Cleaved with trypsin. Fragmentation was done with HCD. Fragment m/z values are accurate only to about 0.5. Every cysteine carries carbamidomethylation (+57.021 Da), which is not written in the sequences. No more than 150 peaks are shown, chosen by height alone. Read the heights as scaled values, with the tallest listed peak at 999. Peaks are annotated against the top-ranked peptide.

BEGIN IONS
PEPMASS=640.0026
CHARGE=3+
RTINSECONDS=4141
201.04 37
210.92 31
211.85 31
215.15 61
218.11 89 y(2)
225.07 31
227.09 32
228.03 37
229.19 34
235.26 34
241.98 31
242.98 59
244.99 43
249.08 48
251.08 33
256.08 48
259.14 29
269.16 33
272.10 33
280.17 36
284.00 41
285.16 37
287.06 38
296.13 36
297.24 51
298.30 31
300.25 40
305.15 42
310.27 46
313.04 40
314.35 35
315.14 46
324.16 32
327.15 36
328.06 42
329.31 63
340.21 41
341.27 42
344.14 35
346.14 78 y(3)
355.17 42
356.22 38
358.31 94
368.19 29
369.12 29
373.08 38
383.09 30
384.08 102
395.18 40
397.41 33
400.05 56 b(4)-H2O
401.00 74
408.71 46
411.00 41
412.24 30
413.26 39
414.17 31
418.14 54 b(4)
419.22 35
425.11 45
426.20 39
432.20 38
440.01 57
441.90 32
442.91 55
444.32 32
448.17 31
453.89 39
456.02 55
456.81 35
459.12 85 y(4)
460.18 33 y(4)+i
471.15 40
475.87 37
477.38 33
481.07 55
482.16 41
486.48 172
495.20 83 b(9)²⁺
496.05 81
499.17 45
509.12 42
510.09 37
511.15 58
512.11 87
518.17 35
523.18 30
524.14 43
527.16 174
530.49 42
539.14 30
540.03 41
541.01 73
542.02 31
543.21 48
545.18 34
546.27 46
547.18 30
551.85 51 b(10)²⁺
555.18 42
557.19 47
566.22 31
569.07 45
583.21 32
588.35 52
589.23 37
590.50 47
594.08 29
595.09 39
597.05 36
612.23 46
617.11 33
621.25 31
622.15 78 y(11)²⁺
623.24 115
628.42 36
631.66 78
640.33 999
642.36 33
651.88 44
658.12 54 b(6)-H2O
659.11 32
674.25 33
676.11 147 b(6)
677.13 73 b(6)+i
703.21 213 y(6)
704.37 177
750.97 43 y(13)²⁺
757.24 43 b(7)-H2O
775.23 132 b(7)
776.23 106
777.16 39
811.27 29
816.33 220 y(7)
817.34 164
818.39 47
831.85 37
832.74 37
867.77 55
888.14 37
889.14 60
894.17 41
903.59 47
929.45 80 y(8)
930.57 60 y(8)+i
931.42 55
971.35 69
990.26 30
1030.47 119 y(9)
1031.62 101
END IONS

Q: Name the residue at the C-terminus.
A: That is lysine (K).

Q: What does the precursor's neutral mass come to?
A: From (m/z − 1.00728) × 3 we get 1916.986 Da.

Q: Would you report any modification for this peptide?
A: None.

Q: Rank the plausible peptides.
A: CGSIEEVITLIDELQAK
Match confidence: 99%

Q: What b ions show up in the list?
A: b4, b6, b7, b9 and b10.